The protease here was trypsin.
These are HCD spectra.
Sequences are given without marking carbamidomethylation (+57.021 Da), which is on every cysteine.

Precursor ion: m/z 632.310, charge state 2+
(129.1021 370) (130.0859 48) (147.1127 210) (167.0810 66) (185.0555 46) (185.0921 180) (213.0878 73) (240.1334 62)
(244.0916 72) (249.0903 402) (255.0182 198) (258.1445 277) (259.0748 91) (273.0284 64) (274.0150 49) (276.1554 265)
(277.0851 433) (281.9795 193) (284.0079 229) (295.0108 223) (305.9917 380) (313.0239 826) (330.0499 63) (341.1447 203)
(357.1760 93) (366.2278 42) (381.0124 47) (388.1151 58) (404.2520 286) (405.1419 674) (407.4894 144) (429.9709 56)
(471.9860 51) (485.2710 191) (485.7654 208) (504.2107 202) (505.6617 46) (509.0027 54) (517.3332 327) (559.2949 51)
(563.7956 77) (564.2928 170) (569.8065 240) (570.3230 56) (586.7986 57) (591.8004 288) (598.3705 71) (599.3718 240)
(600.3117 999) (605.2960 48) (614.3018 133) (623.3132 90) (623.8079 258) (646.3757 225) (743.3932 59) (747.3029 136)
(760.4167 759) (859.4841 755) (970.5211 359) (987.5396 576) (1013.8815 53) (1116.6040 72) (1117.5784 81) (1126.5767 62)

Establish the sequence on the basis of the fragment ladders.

At charge 2+, a precursor m/z of 632.310 gives a neutral mass of 1262.605 Da.

From a start of water plus a proton (19.018), the y ions read from the C-terminal end:
y1 147.1127: +128.0949 = K
y2 276.1554: +129.0427 = E
y3 404.2520: +128.0966 = K
y4 517.3332: +113.0812 = L/I
y5 646.3757: +129.0425 = E
y6 760.4167: +114.0410 = N
y7 859.4841: +99.0674 = V
y8 987.5396: +128.0555 = Q
Final y -> MH+: 276.07 = a gap (could be E + M(+15.99), in either order)

b ladder as read from the N-terminus, with a proton (1.007) as the base:
b2 277.0851: +276.0778 = a gap (could be E + M(+15.99), in either order)
b3 405.1419: +128.0568 = Q
b4 504.2107: +99.0688 = V
b6 747.3029: +243.0922 = a gap (could be D + Q, or E + N, or G + W, in either order)

Putting the steps together: {276.0778}QVNELKEK. This is not a full sequence. Mass does not tell L from I, so L stands for either.

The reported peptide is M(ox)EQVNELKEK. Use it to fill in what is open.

M(ox)E accounts for the 276.0778 gap (calc. 276.078).
Calculated mass 1262.618 Da; observed 1262.605 Da.

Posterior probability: 90%
Marked peaks:
- y1, 147.1127
- y2, 276.1554
- y3, 404.2520
- y4, 517.3332
- y5, 646.3757
- y6, 760.4167
- y7, 859.4841
- y8, 987.5396
- b2, 277.0851
- b3, 405.1419
- b4, 504.2107
- b6, 747.3029
- y1-H2O, 129.1021
- y1-NH3, 130.0859
- y2-H2O, 258.1445
- y6-NH3, 743.3932
- y8-NH3, 970.5211
- y8-H2O^2, 485.2710
- y8-NH3^2, 485.7654
- b2-CH4SO, 213.0878
- b2-H2O, 259.0748
- b3-CH4SO, 341.1447
- b3-NH3, 388.1151
- a2, 249.0903
- parent-CH4SO^2, 600.3117
- parent-H2O^2, 623.3132
- parent-NH3^2, 623.8079
- NE internal, 244.0916
- EQV internal, 357.1760